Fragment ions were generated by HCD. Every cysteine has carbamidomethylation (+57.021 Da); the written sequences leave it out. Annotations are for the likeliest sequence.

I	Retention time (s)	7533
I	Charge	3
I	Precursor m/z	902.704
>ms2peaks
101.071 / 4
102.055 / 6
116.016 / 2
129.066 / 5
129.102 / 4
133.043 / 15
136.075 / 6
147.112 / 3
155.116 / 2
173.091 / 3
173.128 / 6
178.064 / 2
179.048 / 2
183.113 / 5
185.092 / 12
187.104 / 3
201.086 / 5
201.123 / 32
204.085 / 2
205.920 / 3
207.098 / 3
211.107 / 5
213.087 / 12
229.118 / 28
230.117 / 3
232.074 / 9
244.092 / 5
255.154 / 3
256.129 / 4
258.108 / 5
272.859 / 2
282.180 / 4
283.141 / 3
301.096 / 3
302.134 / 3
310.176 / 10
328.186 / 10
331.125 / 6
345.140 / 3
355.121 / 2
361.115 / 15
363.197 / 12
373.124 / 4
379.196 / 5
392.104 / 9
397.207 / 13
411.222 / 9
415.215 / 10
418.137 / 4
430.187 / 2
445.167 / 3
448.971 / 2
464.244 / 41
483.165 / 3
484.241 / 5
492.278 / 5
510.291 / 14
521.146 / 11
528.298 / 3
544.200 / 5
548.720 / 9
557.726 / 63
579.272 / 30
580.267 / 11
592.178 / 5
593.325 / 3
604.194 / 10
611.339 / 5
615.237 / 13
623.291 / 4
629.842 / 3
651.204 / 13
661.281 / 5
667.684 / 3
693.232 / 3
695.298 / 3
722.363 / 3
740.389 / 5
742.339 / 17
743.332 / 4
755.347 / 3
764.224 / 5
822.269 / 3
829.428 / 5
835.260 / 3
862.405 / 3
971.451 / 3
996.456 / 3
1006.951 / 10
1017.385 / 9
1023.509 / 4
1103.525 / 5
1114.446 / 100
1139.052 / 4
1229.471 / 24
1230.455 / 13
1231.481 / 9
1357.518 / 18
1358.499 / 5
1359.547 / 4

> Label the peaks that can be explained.
internal GA-CO (101.07); a1 (102.06); internal GA (129.07); Imm-C(cam) (133.04); Imm-Y (136.08); internal EA-CO (173.09); internal DP-CO (185.09); internal EA (201.09); a2 (201.12); y2 (207.10); b2-H2O (211.11); internal DP (213.09); b2 (229.12); internal AC (232.07); internal GAD (244.09); internal AEG (258.11); internal TEA (302.13); b3-H2O (310.18); b3 (328.19); internal EAC (361.12); y3 (363.20); internal ACC (392.10); b4-H2O (397.21); b4 (415.22); internal CAEG (418.14); y4 (464.24); b5-H2O (510.29); internal EACC (521.15); b5 (528.30); y9-H2O^2+ (548.72); y9^2+ (557.73); y5 (579.27); b6-H2O (611.34); y10^2+ (615.24); internal PDCYD (651.20); b7-H2O (740.39); y6 (742.34); b8 (829.43); b9-H2O (971.45); y8 (1017.39); y9 (1114.45); y10 (1229.47); y12 (1357.52)

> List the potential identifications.
EVVSLTEACCAEGADPDCYDTRTS
ID confidence: 99%